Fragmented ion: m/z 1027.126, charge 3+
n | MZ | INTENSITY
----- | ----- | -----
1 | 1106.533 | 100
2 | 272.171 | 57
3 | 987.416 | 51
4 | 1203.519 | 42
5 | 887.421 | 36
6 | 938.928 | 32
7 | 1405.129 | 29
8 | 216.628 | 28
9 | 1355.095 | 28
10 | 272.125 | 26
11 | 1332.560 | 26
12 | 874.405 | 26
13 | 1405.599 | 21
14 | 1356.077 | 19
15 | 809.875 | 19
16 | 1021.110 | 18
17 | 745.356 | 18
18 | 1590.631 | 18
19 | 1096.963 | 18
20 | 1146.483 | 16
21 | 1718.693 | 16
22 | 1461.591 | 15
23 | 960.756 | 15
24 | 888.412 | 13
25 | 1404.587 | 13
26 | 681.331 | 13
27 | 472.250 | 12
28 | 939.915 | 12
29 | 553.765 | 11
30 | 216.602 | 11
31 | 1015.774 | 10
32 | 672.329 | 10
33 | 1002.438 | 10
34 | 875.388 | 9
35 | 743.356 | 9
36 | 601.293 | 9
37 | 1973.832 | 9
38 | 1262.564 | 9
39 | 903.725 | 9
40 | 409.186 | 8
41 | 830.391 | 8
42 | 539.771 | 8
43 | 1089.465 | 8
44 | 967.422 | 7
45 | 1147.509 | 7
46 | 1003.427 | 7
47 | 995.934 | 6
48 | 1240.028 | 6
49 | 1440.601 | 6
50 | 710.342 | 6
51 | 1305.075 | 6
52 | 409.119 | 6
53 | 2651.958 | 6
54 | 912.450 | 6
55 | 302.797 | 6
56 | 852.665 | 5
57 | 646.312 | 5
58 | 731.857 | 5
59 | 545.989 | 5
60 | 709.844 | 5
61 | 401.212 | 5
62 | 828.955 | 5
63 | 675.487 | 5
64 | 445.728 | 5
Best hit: AEAVGEQARGHPSAGAEEEGGSDGSAAEAEPR, confident, 99%
Modifications: none | Calculated mass: 3078.3511 Da | Cleavages seen: 21 of 31 | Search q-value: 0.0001 | From protein: Eukaryotic translation initiation factor 3 subunit B (Eif3b, Q8JZQ9) | Protein positions: 99-130 | Neutral mass: 3078.356 Da | Residues whose order the peaks leave open: A1-A3, G5-R9, G10-H11, P12-A14, P31-R32
Assigned peaks: 272.125: b3 | 272.171: y2 | 401.212: y3 | 472.250: y4 | 553.765: b11^2 | 601.293: y5 | 672.329: y6 | 681.331: b14^2 | 709.844: b15^2 | 710.342: b15^2+i | 743.356: y7 | 745.356: b16^2 | 809.875: b17^2 | 830.391: y8 | 874.405: b18^2 | 887.421: y9 | 912.450: b9 | 938.928: b19^2 | 967.422: b20^2 | 987.416: y21^2 | 995.934: b21^2 | 1002.438: y10 | 1021.110: precursor-H2O^3 | 1089.465: y11 | 1096.963: b23^2 | 1106.533: b11 | 1146.483: y12 | 1203.519: y13 | 1240.028: b27^2 | 1332.560: y14 | 1355.095: y28^2 | 1404.587: b30^2 | 1461.591: y15 | 1590.631: y16 | 1718.693: y18 | 1973.832: y21

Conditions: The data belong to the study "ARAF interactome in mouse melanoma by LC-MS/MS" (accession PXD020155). The analysed material came from Mus musculus. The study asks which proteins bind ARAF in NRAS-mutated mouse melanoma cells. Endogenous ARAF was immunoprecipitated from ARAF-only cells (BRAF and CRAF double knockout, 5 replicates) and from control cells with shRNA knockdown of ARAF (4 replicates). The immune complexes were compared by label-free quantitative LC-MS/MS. Digestion enzyme: trypsin. Acquisition: HCD on Q Exactive HF-X.